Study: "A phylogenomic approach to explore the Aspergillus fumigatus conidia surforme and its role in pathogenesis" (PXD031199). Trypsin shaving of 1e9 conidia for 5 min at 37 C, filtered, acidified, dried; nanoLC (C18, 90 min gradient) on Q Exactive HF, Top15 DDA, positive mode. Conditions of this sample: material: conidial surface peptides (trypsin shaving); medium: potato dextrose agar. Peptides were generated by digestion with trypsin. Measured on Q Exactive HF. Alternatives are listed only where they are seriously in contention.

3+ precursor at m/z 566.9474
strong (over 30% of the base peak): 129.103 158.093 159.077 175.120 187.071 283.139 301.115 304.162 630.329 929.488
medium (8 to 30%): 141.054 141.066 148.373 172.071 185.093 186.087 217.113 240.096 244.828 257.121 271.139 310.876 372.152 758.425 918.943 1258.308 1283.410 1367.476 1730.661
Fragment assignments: {"y1": 175.120, "y6": 630.329, "y7": 758.425, "y9": 929.488, "b2": 187.071, "b3": 301.115, "b4": 372.152, "y1-NH3": 158.093, "a2": 159.077, "int. GN": 172.071, "int. AN": 186.087, "int. NGV": 271.139}
Leading candidate: DANAAGNGVGNKGNANVR
Confidence: high
Other contenders: none close
Molecular formula: C66H111N27O26
Calculated monoisotopic mass: 1697.8194 Da
Precursor mass error: +0.6 ppm
Matched intensity: 57%
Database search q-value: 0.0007
Protein: Hydrophobin (ALT_6773, A0AAN5YI07)
Position in protein: 23-40
Observed mass: 1697.820 Da
Peptide ends: one end was not made by the enzyme
Order taken from the database: D1-A2, A5-V9, G10-N11, G13-V17